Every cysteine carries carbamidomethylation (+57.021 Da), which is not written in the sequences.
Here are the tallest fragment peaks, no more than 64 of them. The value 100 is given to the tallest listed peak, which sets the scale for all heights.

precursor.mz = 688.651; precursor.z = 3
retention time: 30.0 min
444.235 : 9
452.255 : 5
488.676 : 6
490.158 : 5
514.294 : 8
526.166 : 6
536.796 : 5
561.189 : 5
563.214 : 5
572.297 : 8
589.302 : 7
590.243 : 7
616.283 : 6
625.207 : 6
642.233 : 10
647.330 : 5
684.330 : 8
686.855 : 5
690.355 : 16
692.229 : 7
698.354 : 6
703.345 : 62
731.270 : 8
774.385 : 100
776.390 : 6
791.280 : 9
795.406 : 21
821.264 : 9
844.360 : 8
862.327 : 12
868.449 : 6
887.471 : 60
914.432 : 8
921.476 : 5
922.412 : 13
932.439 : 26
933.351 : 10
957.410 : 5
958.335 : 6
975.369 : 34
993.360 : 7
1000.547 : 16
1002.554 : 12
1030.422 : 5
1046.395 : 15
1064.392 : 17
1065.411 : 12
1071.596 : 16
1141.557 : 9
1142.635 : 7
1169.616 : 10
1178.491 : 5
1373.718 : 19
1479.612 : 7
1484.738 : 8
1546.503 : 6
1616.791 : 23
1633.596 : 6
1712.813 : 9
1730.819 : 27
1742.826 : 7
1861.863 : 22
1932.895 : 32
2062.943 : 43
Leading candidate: MAMNDEETAALIAGGHTFGK
Conf.: very high, 99%
Next best: none in contention
Chemical formula: C87H138N24O30S2; Calculated mass: 2062.9452 Da; Explained intensity: 54%; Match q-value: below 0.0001; From protein: Catalase-peroxidase (katG, A0A9W4U6S2); Residues: 268-287; Species: Periconia digitata; Order taken from the database: D5-E6, T17-K20
Ion assignments:
444.235: y9^2
452.255: y4
490.158: MNDE internal
589.302: y5
686.855: y14^2
692.229: b6
703.345: y7
774.385: y8
821.264: b7
887.471: y9
922.412: b18-NH3^2
993.360: b9
1000.547: y10
1046.395: b10-H2O
1064.392: b10
1071.596: y11
1142.635: y12
1484.738: y15-NH3
1616.791: y16
1712.813: y17-H2O
1730.819: y17
1861.863: y18
1932.895: y19

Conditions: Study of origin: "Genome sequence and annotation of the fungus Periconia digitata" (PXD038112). The sample derives from Periconia digitata. Protease: trypsin. These spectra were measured on timsTOF Pro.